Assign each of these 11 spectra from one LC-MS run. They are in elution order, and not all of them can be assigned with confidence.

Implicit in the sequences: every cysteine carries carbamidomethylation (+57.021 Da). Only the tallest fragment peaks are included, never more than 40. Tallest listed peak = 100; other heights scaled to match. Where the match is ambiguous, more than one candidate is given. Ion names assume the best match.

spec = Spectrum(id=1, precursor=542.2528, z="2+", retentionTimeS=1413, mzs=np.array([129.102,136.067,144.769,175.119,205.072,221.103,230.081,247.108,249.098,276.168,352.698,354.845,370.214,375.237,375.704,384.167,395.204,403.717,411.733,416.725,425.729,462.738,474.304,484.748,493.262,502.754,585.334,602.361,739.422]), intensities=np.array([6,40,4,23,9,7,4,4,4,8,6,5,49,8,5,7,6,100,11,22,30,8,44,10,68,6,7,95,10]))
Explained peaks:
- y1 +R, 175.119
- y2 +T, 276.168
- y3 +V, 375.237
- y4 +V, 474.304
- y5 +Q, 602.361
- y6 +H, 739.422
- y6^2, 370.214
- y5-NH3, 585.334
- y7-H3PO4^2, 411.733
- b2-H3PO4, 247.108
- b3-H3PO4, 384.167
- prec-H3PO4^2, 493.262
Sequences that fit:
1. YT(ph)HQVVTR (0.98)

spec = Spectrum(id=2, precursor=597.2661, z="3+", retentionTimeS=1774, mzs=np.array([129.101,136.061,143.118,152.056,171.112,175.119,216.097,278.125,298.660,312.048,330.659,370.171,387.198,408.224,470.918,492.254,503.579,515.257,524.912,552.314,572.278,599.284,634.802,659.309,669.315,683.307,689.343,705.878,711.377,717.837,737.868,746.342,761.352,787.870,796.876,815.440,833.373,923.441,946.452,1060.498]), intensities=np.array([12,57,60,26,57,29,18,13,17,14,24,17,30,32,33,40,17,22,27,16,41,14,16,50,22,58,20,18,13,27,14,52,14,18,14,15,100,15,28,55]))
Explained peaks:
- y1 +R, 175.119
- y3 +PD, 387.198
- y5 +GA, 515.257
- y6 +G, 572.278
- y7 +S, 659.309
- y8 +S, 746.342
- y9 +S, 833.373
- y10 +I, 946.452
- y11 +N, 1060.498
- y12^2 +H, 599.284
- y13^2 +A, 634.802
- b2 +VA, 171.112
- y3-NH3, 370.171
- y14-H3PO4^2, 669.315
- y15-H3PO4^2, 717.837
- y16-H3PO4^2, 761.352
- y17-H3PO4^2, 796.876
- a2, 143.118
Sequences that fit:
1. VASPS(ph)AHNISSSGGAPDR (0.95)
2. VAS(ph)PSAHNISSSGGAPDR (0.05)

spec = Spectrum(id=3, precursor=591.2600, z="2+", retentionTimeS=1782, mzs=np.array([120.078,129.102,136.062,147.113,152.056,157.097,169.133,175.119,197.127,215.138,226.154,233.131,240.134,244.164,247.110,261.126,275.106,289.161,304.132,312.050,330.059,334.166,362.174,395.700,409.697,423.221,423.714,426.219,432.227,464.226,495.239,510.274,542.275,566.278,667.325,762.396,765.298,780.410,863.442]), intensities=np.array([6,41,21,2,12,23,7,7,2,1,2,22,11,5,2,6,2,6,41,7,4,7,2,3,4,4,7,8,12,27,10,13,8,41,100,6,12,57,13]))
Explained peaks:
- y1 +R, 175.119
- y2 +N, 289.161
- y3 +H, 426.219
- y6 +TAS(ph), 765.298
- b2 +GV, 157.097
- b3 +M(ox), 304.132
- y4-H3PO4, 495.239
- y5-H3PO4, 566.278
- y6-H3PO4, 667.325
- y6-H3PO4^2, 334.166
- y7-H3PO4, 780.410
- y8-H3PO4^2, 464.226
- b3-CH4SO, 240.134
- a2, 129.102
- prec-H3PO4^2, 542.275
- int. IT-H2O, 197.127
- int. IT, 215.138
- int. M(ox)I-CO, 233.131
- int. VM(ox), 247.110
- int. M(ox)I, 261.126
- int. M(ox)IT, 362.174
Sequences that fit:
1. GVM(ox)ITAS(ph)HNR (0.98)

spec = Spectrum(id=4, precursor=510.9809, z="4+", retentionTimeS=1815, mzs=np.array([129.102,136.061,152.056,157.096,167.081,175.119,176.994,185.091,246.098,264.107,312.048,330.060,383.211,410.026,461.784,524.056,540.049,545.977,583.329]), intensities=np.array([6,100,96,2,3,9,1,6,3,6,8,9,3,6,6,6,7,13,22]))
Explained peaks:
- y1 +R, 175.119
- y3 +AH, 383.211
- y5 +SL, 583.329
- b2 +SP, 185.091
- b2-H2O, 167.081
- a2, 157.096
Sequences that fit:
1. SPS(ph)PEEDKEEHISLAHR (0.50)
2. S(ph)PSPEEDKEEHISLAHR (0.20)
3. anything else (0.30)

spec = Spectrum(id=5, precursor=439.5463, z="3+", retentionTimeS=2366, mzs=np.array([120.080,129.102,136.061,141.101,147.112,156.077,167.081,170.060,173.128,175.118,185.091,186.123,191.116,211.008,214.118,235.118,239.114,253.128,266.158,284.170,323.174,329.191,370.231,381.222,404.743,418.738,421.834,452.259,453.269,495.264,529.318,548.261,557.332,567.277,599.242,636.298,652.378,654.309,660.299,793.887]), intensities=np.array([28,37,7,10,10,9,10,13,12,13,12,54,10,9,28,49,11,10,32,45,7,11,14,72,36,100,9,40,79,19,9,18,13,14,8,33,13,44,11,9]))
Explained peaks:
- y1 +K, 147.112
- y2 +H, 284.170
- y3 +P, 381.222
- y3^2, 191.116
- y4 +A, 452.259
- y6 +SL, 652.378
- y1-H2O, 129.102
- y2-H2O, 266.158
- b2-H3PO4, 167.081
- b6-H3PO4, 567.277
- b7-H3PO4, 654.309
Sequences that fit:
1. S(ph)PTLGESLAPHK (0.60)
2. SPT(ph)LGESLAPHK (0.40)

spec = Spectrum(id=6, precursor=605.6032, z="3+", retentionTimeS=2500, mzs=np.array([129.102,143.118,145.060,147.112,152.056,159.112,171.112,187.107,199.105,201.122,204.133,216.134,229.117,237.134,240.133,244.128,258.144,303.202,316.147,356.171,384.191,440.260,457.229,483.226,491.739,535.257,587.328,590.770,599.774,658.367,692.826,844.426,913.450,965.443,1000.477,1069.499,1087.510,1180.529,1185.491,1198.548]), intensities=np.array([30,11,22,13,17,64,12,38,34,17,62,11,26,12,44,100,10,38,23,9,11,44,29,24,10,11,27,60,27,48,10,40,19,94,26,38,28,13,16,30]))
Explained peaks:
- y1 +K, 147.112
- y2 +G, 204.133
- y3 +V, 303.202
- y4 +H, 440.260
- y5 +F, 587.328
- y6 +A, 658.367
- y8 +GE, 844.426
- y11 +SSS(ph), 1185.491
- b2 +SG, 145.060
- b3 +V, 244.128
- y1-H2O, 129.102
- y2-NH3, 187.107
- y9-H3PO4, 913.450
- y9-H3PO4^2, 457.229
- y10-H3PO4, 1000.477
- y11-H3PO4, 1087.510
- a3, 216.134
- int. VA-CO, 143.118
- int. VA, 171.112
- int. VE-CO, 201.122
- int. VE, 229.117
- int. HV, 237.134
- int. VAS-H2O, 240.133
- int. VAS, 258.144
- int. SVE, 316.147
- int. AFH, 356.171
Sequences that fit:
1. SGVASVESSS(ph)GEAFHVGK (0.98)

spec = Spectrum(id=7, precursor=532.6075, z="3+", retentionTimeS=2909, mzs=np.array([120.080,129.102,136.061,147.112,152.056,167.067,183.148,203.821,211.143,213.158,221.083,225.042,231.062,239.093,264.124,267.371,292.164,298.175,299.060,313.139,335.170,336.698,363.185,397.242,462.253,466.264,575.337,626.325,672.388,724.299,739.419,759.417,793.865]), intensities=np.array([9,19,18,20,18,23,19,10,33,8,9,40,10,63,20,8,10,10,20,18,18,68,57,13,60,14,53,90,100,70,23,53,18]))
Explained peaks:
- y1 +K, 147.112
- y3 +SE, 363.185
- y4 +V, 462.253
- y5 +L, 575.337
- y6 +P, 672.388
- y6^2, 336.698
- y7 +S, 759.417
- b2 +KY, 292.164
- b6, 724.299
- y1-H2O, 129.102
- b6-H3PO4, 626.325
- int. PL-CO, 183.148
- int. PL, 211.143
- int. LV, 213.158
- int. ISP, 298.175
- int. SPLV, 397.242
- int. PPAIS, 466.264
Sequences that fit:
1. KYS(ph)PPAISPLVSEK (0.99)

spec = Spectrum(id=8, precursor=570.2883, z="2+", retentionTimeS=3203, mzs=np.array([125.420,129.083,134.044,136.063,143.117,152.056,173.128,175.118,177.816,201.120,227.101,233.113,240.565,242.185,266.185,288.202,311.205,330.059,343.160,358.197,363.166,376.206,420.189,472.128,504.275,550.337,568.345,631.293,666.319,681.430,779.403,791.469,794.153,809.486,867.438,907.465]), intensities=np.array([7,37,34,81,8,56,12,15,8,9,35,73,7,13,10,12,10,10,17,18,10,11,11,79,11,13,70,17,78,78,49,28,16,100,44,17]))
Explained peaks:
- y1 +D, 134.044
- y2 +V, 233.113
- b2 +KL, 242.185
- b6, 666.319
- b7 +I, 779.403
- b8 +Q, 907.465
- y3-H2O, 343.160
- b3-H3PO4, 311.205
- b6-H3PO4, 568.345
- b7-H3PO4, 681.430
- b8-H3PO4, 809.486
Sequences that fit:
1. KLS(ph)SIGIQVD (0.60)
2. KLSS(ph)IGIQVD (0.40)

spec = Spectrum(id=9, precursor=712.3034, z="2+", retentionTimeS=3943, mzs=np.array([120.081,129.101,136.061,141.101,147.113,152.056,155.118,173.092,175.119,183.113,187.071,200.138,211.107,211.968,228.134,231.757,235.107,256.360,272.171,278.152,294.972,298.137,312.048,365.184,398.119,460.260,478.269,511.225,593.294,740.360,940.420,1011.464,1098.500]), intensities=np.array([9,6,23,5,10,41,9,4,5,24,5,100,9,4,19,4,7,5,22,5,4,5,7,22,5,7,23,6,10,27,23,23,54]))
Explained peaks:
- y1 +K, 147.113
- y2 +M, 278.152
- y3 +S, 365.184
- y4 +L, 478.269
- y5 +D, 593.294
- y6 +F, 740.360
- b2 +NL, 228.134
- y1-H2O, 129.101
- y4-H2O, 460.260
- y8-H3PO4, 940.420
- y9-H3PO4, 1011.464
- y10-H3PO4, 1098.500
- b2-NH3, 211.107
- b3-NH3, 298.137
- a2, 200.138
- immonium F, 120.081
Sequences that fit:
1. NLSAS(ph)MFDLSMK (0.98)

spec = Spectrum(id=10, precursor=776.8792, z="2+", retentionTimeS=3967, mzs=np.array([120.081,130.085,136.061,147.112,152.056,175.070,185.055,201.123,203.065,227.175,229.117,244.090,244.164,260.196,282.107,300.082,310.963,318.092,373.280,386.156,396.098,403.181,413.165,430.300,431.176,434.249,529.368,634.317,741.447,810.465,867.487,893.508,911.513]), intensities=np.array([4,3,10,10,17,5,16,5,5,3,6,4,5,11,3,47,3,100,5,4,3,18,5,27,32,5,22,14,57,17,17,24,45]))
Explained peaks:
- y1 +K, 147.112
- y2 +L, 260.196
- y3 +L, 373.280
- y4 +G, 430.300
- y5 +V, 529.368
- y7 +PD, 741.447
- y1-NH3, 130.085
- y8-H2O, 810.465
- y9-H2O, 911.513
- b2-H3PO4, 185.055
- b3-H3PO4, 300.082
- b4-H3PO4, 413.165
- int. DL-CO, 201.123
- int. LL, 227.175
- int. DL, 229.117
Sequences that fit:
1. N(deam)S(ph)DLLTSPDVGLLK (0.55)
2. NSDLLTS(ph)PDVGLLK with an M+1 precursor (0.10)
3. anything else (0.35)

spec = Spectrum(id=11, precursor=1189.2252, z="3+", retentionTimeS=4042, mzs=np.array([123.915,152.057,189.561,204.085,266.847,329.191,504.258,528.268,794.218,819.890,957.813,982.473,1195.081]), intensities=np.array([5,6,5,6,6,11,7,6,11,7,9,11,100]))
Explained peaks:
- y3 +PGR, 329.191
- y9, 982.473
- y23^2, 1195.081
- b5, 528.268
Sequences that fit:
1. ESLPTS(ph)PPWTPGASRPPSSLDGWVSPGPWEPGR with an M+1 precursor (0.40)
2. ESLPTSPPWT(ph)PGASRPPSSLDGWVSPGPWEPGR with an M+1 precursor (0.15)
3. anything else (0.45)

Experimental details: The sample was taken from Homo sapiens. Proteomic and phosphoproteomic profiling of a panel of AML, esophageal and hepatocellular carcinoma cell lines, each grown in three independent cultures, to train a machine learning model that ranks anti-cancer drugs by efficacy. Runs are basal profiles without drug treatment. Recorded for this sample: material: cancer cell line. Peptides were produced with trypsin as the protease. Instrument for these spectra: Q Exactive Plus.